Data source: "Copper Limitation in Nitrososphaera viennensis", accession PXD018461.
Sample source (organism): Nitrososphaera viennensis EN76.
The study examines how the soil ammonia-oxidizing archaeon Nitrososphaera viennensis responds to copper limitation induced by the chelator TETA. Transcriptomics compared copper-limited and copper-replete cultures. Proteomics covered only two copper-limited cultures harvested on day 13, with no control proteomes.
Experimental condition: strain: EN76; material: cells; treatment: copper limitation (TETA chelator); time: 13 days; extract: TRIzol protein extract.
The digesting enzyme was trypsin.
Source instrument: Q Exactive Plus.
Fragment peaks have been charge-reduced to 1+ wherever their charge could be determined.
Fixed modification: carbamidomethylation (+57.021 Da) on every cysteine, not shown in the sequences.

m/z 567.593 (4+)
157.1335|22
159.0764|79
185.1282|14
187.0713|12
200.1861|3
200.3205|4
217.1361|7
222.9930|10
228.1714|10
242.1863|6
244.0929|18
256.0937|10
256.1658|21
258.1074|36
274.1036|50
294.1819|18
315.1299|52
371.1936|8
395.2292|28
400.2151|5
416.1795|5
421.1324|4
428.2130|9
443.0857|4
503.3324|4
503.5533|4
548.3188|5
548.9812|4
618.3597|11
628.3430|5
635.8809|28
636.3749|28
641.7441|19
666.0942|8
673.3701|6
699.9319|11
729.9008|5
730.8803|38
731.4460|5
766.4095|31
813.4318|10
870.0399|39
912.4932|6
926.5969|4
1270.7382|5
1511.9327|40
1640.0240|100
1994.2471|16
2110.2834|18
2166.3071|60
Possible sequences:
1. TGDAAIVKIKPVRPLAIETFK (prob. 0.99)
Monoisotopic mass: 2266.3413 Da; Bond coverage: 11 of 20; Taxon: Nitrososphaera viennensis; Neutral mass: 2266.343 Da; Residues the ladder does not order: I6-V7, P11-E18, F20-K21
What each peak is:
157.1335: internal AI-CO
159.0764: b(2)
185.1282: internal AI
187.0713: internal DA
228.1714: internal VK
242.1863: internal KI
244.0929: internal GDA
256.0937: b(3)-H2O
256.1658: internal AAI
258.1074: internal DAA
274.1036: b(3)
294.1819: y(2)
315.1299: internal GDAA
371.1936: internal DAAI
395.2292: y(3)
416.1795: b(5)
635.8809: y(11)²⁺
641.7441: y(17)³⁺
699.9319: y(12)²⁺
926.5969: y(16)²⁺
1511.9327: y(13)
1640.0240: y(14)
1994.2471: y(18)
2166.3071: y(20)